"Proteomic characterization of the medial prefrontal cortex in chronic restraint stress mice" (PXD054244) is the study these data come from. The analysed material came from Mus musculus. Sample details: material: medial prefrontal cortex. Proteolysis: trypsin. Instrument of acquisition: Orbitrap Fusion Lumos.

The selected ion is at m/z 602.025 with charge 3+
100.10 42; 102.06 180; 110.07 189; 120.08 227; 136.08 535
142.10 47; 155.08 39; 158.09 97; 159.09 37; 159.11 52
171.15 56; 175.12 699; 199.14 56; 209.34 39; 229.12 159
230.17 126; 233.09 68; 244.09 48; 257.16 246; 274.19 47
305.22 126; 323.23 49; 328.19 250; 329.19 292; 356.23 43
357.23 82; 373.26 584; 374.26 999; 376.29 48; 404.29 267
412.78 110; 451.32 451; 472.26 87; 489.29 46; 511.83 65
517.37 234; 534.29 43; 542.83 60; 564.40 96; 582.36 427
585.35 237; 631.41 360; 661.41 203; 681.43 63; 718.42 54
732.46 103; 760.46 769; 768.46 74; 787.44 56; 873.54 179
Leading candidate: (+304.21)-VLNELYSVMK(+304.21) (prob. 99%)
Modifications: a TMTpro tag on the N-terminus and a TMTpro tag on K10 | Monoisotopic mass: 1803.0461 Da | Intensity explained: 40% | Bond coverage: 9 of 9 | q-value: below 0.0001 | Protein match: SLIT-ROBO Rho GTPase-activating protein 2 (Srgap2, Q91Z67) | Residues: 156-165 | Order not fixed by the main ion series: none
Peak assignments:
451.32: y1 +K(+304.21)
582.36: y2 +M
681.43: y3 +V
768.46: y4 +S
404.29: b1 +(+304.21)-V
517.37: b2 +L
631.41: b3 +N
760.46: b4 +E
873.54: b5 +L
376.29: a1
732.46: a4
102.06: immonium E
136.08: immonium Y
305.22: cleaved tag